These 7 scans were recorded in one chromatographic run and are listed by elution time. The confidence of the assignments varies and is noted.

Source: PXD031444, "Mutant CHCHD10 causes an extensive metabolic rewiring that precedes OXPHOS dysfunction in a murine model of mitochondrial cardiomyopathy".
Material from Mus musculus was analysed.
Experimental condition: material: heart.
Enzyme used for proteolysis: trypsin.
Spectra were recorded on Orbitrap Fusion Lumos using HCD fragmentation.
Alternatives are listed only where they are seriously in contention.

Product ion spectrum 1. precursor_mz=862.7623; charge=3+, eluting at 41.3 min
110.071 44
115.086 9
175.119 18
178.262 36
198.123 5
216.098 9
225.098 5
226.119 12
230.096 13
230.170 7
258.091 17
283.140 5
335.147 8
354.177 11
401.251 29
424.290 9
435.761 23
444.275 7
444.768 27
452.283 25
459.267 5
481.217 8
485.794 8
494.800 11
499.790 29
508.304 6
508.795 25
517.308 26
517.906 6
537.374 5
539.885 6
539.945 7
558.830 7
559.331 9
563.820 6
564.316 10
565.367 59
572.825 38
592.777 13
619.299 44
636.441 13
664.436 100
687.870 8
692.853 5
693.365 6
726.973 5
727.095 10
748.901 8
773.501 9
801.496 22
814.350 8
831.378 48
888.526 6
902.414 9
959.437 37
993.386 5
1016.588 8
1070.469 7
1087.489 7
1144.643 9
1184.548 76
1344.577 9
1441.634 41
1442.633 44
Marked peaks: 110.071 is imm(H), 175.119 is y1, 198.123 is internal-QP-CO, 216.098 is internal-SQ, 225.098 is internal-HS, 226.119 is internal-QP, 230.096 is internal-PC[Carbamidomethyl]-CO, 258.091 is internal-PC[Carbamidomethyl], 283.140 is internal-PQG, 354.177 is internal-QQP, 401.251 is b4²⁺, 424.290 is a1, 435.761 is b5-H2O²⁺, 444.768 is b5²⁺, 452.283 is b1, 459.267 is y4, 481.217 is internal-HSQQ, 499.790 is b6-H2O²⁺, 508.795 is b6²⁺, 537.374 is a2, 563.820 is b7-H2O²⁺, 564.316 is b7-NH3²⁺, 565.367 is b2, 572.825 is b7²⁺, 592.777 is y11²⁺, 619.299 is y5, 636.441 is a3, 664.436 is b3, 692.853 is b9-NH3²⁺, 773.501 is a4, 801.496 is b4, 814.350 is y7-NH3, 831.378 is y7, 888.526 is b5, 902.414 is y8, 959.437 is y9, 1016.588 is b6, 1070.469 is y10-NH3, 1087.489 is y10, 1144.643 is b7, 1184.548 is y11, 1344.577 is y12, 1441.634 is y13, 1442.633 is y13 iso1
Candidates:
  [TMTpro]-FLVHSQQPC[Carbamidomethyl]PQGAPDC[Carbamidomethyl]QGVR as its M+1 isotope [near certain, 99%]
Modified residues: a TMTpro tag on the N-terminus, carbamidomethylation on C9 and carbamidomethylation on C16
Taxon: Mus musculus
Order taken from the database: P14-D15, Q17-V19

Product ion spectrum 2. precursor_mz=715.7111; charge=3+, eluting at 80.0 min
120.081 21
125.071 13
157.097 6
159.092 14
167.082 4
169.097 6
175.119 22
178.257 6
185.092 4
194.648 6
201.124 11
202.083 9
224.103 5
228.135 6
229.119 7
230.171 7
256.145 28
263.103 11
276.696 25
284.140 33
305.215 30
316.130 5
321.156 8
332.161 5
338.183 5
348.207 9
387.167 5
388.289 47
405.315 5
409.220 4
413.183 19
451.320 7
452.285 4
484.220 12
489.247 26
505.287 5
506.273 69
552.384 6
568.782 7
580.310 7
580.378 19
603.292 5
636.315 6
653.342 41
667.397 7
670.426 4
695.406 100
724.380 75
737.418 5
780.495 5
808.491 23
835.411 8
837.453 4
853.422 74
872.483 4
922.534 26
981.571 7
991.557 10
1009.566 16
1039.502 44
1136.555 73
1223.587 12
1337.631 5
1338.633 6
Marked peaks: 120.081 is imm(F), 157.097 is internal-SP-CO, 159.092 is imm(W), 167.082 is internal-SP-H2O, 169.097 is internal-PA, 175.119 is y1, 185.092 is internal-SP, 201.124 is internal-DL-CO, 202.083 is internal-NS, 228.135 is internal-LN, 229.119 is internal-DL, 256.145 is internal-PW-CO, 263.103 is internal-FD, 284.140 is internal-PW, 305.215 is whole tag, 316.130 is internal-WE, 321.156 is y2-NH3, 332.161 is internal-PAY, 338.183 is y2, 348.207 is b3²⁺, 387.167 is internal-WEA, 405.315 is a1, 409.220 is y3, 413.183 is internal-PWE, 484.220 is internal-PWEA, 489.247 is y4-NH3, 505.287 is b6²⁺, 506.273 is y4, 552.384 is a2, 568.782 is y9²⁺, 580.378 is b2, 603.292 is y10-H2O²⁺, 636.315 is y5-NH3, 653.342 is y5, 695.406 is b3, 724.380 is y6, 780.495 is a4, 808.491 is b4, 835.411 is y7-H2O, 853.422 is y7, 922.534 is b5, 981.571 is a6, 991.557 is b6-H2O, 1009.566 is b6, 1039.502 is y8, 1136.555 is y9, 1223.587 is y10, 1337.631 is y11, 1338.633 is y11 iso1
Candidates:
  K[TMTpro]FDLNSPWEAFPAYR [very likely, 95%]
Modified residues: a TMTpro tag on K1
Taxon: Mus musculus
Order taken from the database: K1-F2

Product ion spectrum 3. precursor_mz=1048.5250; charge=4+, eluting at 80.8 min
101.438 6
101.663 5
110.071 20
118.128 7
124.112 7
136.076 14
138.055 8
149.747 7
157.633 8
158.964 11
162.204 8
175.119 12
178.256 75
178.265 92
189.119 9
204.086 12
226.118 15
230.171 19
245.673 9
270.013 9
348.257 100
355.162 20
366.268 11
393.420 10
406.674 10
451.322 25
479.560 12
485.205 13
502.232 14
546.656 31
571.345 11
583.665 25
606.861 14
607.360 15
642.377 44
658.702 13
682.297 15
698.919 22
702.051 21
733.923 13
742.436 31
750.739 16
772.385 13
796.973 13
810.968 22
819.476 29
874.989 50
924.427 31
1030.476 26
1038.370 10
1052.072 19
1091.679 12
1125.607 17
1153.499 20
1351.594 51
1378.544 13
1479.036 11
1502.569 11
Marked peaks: 110.071 is imm(H), 136.076 is imm(Y), 175.119 is y1, 355.162 is internal-PQE, 502.232 is internal-PQEF, 571.345 is b4²⁺, 583.665 is b10³⁺, 606.861 is b5²⁺, 607.360 is b5²⁺ iso1, 642.377 is b6²⁺, 658.702 is b12³⁺, 682.297 is y5, 698.919 is b7²⁺, 733.923 is b8-NH3²⁺, 742.436 is b8²⁺, 750.739 is b14³⁺, 810.968 is b9²⁺, 874.989 is b10²⁺, 924.427 is y7, 1052.072 is b13²⁺, 1125.607 is b14²⁺, 1153.499 is y9, 1351.594 is y11
Candidates:
  [TMTpro]-K[TMTpro]LC[Carbamidomethyl]MAALSHQPQEFPTYVEPTNDEIC[Carbamidomethyl]EAFR as its M+1 isotope [near certain, 99%]
Modified residues: a TMTpro tag on the N-terminus, a TMTpro tag on K1, carbamidomethylation on C3 and carbamidomethylation on C26
Taxon: Mus musculus
Order taken from the database: K1-M4, P11-Q12, P15-E19, P20-T21, N22-D23, E24-I25, C26-F29

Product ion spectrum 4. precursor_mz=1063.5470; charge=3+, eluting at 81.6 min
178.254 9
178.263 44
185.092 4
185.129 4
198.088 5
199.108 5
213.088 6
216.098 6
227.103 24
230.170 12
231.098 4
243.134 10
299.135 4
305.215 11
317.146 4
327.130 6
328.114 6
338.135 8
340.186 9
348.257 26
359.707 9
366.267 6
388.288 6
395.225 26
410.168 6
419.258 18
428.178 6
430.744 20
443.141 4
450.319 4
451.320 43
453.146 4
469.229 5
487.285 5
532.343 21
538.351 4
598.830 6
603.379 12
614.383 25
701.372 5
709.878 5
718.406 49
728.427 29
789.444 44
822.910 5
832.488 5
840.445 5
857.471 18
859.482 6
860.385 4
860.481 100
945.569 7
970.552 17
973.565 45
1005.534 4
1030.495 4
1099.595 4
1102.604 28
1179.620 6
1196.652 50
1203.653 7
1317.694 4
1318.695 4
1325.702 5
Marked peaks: 185.129 is internal-LA, 198.088 is internal-TN-H2O, 199.108 is internal-EP-CO, 213.088 is internal-ET-H2O, 216.098 is internal-TN, 227.103 is internal-EP, 231.098 is internal-ET, 243.134 is internal-IE, 299.135 is internal-TNT-H2O, 305.215 is whole tag, 317.146 is internal-TNT, 340.186 is internal-LEP, 419.258 is b1, 451.320 is y1, 469.229 is internal-LEPE, 532.343 is b2, 598.830 is y7²⁺, 603.379 is b3, 614.383 is y2, 718.406 is b4, 728.427 is y3, 789.444 is b5, 832.488 is a6, 840.445 is y4-NH3, 857.471 is y4, 860.481 is b6, 945.569 is a7, 970.552 is y5, 973.565 is b7, 1099.595 is y6, 1102.604 is b8, 1179.620 is y7-NH3, 1196.652 is y7, 1203.653 is b9, 1317.694 is b10, 1318.695 is b10 iso1, 1325.702 is y8
Candidates:
  [TMTpro]-NLADAAIETNTEDSLEPELENYK[TMTpro] as its M+1 isotope [near certain, 99%]
Modified residues: a TMTpro tag on the N-terminus and a TMTpro tag on K23
Taxon: Mus musculus
Order taken from the database: T11-L15

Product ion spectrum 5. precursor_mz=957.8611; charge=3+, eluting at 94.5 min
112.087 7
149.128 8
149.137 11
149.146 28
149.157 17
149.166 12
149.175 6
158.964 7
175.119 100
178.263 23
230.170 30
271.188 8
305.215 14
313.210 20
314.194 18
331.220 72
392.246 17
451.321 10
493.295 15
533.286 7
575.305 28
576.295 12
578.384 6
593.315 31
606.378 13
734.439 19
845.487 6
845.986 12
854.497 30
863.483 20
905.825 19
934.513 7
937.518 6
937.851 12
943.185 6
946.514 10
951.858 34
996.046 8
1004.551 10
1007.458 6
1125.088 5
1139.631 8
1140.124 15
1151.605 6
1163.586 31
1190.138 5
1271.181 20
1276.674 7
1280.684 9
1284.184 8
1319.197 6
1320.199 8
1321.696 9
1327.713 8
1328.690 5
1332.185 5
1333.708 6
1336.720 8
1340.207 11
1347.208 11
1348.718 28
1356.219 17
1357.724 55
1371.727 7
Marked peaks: 112.087 is imm(R-NH3), 175.119 is y1, 305.215 is whole tag, 313.210 is y2-H2O, 314.194 is y2-NH3, 331.220 is y2, 392.246 is b1, 493.295 is b2, 575.305 is y4-H2O, 578.384 is a3, 593.315 is y4, 606.378 is b3, 734.439 is b4, 845.487 is y11-H2O²⁺, 845.986 is y11-NH3²⁺, 854.497 is y11²⁺, 863.483 is b5, 934.513 is b6, 951.858 is precursor-NH3³⁺, 1004.551 is y14²⁺, 1139.631 is b15²⁺, 1140.124 is b15²⁺ iso1, 1163.586 is b8, 1276.674 is b9, 1340.207 is b18-NH3²⁺, 1348.718 is b18²⁺
Candidates:
  [TMTpro]-STLQEANDILNNLK[TMTpro]DFDRR as its M+1 isotope [near certain, 99%]
Modified residues: a TMTpro tag on the N-terminus and a TMTpro tag on K14
Taxon: Mus musculus
Order taken from the database: N7-D8, L10-D15, F16-D17

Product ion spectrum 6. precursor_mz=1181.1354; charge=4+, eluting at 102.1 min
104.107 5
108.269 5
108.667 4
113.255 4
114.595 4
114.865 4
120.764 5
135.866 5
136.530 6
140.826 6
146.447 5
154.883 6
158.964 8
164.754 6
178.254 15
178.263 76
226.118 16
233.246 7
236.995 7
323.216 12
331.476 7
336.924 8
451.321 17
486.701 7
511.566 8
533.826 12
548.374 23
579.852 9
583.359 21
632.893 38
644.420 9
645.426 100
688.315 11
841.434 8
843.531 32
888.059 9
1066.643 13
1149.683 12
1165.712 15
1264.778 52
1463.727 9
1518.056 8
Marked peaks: 226.118 is internal-PQ, 323.216 is y3²⁺, 451.321 is y1, 533.826 is b4²⁺, 548.374 is y2, 583.359 is b5²⁺, 632.893 is b6²⁺, 645.426 is y3, 688.315 is internal-PPAMYQ, 843.531 is y5, 1066.643 is b4, 1165.712 is b5, 1264.778 is b6
Candidates:
  [TMTpro]-K[TMTpro]AEEVVPPAMYQFSQYVC[Carbamidomethyl]QQTGLEM[Oxidation]PQLPTPPK[TMTpro] as its M+1 isotope [long shot, 35%]
  [TMTpro]-K[TMTpro]AEEVVPPAM[Oxidation]YQFSQYVC[Carbamidomethyl]QQTGLEMPQLPTPPK[TMTpro] as its M+1 isotope [long shot, 20%]
Localization is not certain.

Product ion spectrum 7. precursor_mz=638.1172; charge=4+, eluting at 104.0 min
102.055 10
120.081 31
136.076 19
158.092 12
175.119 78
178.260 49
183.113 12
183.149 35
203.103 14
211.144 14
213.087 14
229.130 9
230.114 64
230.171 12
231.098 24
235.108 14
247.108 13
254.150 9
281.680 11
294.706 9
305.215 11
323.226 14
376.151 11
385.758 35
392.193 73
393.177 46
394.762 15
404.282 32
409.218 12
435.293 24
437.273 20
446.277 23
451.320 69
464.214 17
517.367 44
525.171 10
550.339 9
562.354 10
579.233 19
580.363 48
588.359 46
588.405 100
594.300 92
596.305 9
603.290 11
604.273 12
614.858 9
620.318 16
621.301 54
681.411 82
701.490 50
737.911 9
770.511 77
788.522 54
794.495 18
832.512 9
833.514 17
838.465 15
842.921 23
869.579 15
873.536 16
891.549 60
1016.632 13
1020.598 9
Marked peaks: 102.055 is imm(E), 120.081 is imm(F), 136.076 is imm(Y), 183.149 is internal-PL-CO, 203.103 is internal-ET-CO, 211.144 is internal-PL, 213.087 is internal-ET-H2O, 231.098 is internal-ET, 281.680 is y2-H2O²⁺, 305.215 is whole tag, 404.282 is b1, 437.273 is y5-H2O²⁺, 446.277 is y5²⁺, 451.320 is y1, 517.367 is b2, 562.354 is y2-H2O, 580.363 is y2, 588.405 is b3, 681.411 is y3, 701.490 is b4, 770.511 is b5-H2O, 788.522 is b5, 794.495 is y4, 869.579 is b6-H2O, 873.536 is y5-H2O, 891.549 is y5, 1016.632 is b7, 1020.598 is y6-H2O
Candidates:
  [TMTpro]-VLALSVETEYTFPLTEK[TMTpro] as its M+1 isotope [near certain, 99%]
Modified residues: a TMTpro tag on the N-terminus and a TMTpro tag on K17
Taxon: Mus musculus
Order taken from the database: V6-E7, T8-F12